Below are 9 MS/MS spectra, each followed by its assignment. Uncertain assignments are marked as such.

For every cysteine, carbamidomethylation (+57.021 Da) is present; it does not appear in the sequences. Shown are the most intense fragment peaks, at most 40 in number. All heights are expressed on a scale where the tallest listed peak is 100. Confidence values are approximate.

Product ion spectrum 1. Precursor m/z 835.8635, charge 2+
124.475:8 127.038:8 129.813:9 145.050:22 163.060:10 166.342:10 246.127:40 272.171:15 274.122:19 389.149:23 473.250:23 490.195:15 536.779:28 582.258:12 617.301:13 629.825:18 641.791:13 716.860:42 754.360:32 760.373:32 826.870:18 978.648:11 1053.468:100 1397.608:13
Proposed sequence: CLDTQPSDHGSPNSR 0.99
Precursor error: +0.6 ppm
Ion assignments: y10 at 1053.468, a2 at 246.127, y7 at 754.360, y4 at 473.250, b3 at 389.149, b2 at 274.122, b4 at 490.195, y13 at 1397.608, y12++ at 641.791, y6 at 617.301, y11-H2O++ at 582.258

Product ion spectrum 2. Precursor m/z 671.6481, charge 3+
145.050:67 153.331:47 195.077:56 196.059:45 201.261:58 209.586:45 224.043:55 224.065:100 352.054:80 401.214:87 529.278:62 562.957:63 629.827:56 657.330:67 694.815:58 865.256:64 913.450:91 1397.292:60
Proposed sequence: KLEEDDNQQQQQQPER 0.90
Precursor error: +1.5 ppm
Ion assignments: y7 at 913.450, y3 at 401.214, y5 at 657.330, y4 at 529.278

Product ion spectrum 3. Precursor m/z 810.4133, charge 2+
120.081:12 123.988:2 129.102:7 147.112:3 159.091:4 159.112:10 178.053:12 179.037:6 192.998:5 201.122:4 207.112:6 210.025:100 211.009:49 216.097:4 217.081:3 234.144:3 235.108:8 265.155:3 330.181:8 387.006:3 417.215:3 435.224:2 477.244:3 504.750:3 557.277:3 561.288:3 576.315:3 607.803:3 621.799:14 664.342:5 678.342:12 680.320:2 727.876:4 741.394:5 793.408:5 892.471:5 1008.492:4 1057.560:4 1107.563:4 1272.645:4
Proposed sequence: FSLSQGMKPHELVF 0.99
Precursor error: -3.5 ppm
Ion assignments: b11++ at 621.799, b12++ at 678.342, F immonium at 120.081, b3-H2O at 330.181, b2 at 235.108, a2 at 207.112, y6 at 741.394, y9 at 1057.560, y11 at 1272.645, b13++ at 727.876, internal-PHELV at 576.315, b4-H2O at 417.215, internal-PHEL at 477.244, y2 at 265.155, b10++ at 557.277, b4 at 435.224

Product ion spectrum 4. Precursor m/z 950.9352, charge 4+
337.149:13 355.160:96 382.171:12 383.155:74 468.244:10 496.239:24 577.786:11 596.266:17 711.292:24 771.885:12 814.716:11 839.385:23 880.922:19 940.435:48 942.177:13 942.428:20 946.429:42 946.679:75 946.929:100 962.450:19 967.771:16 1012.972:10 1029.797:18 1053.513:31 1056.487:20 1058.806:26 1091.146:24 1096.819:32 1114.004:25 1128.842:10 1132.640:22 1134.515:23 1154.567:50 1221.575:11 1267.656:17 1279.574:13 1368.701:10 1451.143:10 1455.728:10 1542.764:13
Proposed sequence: no reliable match

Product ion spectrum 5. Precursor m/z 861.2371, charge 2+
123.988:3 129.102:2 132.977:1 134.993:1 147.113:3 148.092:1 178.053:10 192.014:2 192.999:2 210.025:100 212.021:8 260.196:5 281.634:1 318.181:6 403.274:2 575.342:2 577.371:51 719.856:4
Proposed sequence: not identified

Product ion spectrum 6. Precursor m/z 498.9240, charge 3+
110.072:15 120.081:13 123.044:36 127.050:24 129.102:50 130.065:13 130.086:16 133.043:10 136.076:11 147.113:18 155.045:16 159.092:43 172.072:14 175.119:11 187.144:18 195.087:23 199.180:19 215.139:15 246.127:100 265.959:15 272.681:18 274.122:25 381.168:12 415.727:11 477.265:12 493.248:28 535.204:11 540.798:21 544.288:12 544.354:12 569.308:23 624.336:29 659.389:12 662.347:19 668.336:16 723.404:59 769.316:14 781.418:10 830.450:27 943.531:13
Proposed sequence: unidentified

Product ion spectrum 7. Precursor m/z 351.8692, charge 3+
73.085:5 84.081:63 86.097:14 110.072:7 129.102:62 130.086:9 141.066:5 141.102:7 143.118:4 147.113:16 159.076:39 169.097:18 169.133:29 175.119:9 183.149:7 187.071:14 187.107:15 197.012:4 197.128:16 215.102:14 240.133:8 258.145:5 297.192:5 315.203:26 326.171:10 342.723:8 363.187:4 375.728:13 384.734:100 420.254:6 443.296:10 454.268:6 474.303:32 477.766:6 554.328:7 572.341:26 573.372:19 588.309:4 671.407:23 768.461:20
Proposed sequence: VDAPVEKPAK 0.85 or VDAPVEKAPK 0.15
Precursor error: -0.8 ppm
Ion assignments for the first candidate: y7++ at 384.734, K-NH3 immonium at 84.081, y1-H2O at 129.102, internal-DA-CO at 159.076, internal-PV-CO at 169.133, y3 at 315.203, y5 at 572.341, y6 at 671.407, y7 at 768.461, internal-AP at 169.097, y1 at 147.113, internal-PV at 197.128, a2 at 187.107, internal-DA at 187.071, b2 at 215.102, y7-H2O++ at 375.728, y4 at 443.296, internal-PVE at 326.171, y1-NH3 at 130.086, y5-H2O at 554.328, internal-AP-CO at 141.102, y8++ at 420.254, y9++ at 477.766, internal-PVEK at 454.268, y3-H2O at 297.192, a3 at 258.145

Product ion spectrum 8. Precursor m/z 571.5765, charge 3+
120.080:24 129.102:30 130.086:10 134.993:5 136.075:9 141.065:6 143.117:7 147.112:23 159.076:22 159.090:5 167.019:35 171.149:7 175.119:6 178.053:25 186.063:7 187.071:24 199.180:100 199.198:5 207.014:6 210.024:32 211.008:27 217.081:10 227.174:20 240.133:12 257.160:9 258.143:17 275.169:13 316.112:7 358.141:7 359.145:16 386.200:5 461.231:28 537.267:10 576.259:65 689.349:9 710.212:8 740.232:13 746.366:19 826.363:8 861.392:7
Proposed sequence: none found

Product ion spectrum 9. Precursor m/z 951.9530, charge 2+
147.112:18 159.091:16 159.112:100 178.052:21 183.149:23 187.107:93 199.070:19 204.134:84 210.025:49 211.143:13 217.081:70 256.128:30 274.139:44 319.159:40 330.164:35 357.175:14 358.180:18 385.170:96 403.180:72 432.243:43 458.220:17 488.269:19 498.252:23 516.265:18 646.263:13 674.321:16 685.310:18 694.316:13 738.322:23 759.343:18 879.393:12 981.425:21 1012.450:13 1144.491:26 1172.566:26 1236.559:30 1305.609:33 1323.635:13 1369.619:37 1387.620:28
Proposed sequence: no peptide assigned

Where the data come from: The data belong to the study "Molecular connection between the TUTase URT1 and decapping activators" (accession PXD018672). In terms of species, the sample is from Arabidopsis thaliana. Arabidopsis plants expressing tagged URT1 or a mutant form (m1URT1) were used for immunoprecipitation with formaldehyde crosslinking, followed by LC-MS/MS to find URT1 interacting proteins. Tagged-URT1 pull-downs were compared with control pull-downs from Col-0 or GFP-only plants. Anti-myc or anti-GFP magnetic bead IP from flower extracts, formaldehyde crosslinking in some; trypsin digestion; nanoLC-MS/MS on Q Exactive+ or TripleTOF 5600; spectral count quantification. Digestion enzyme: trypsin.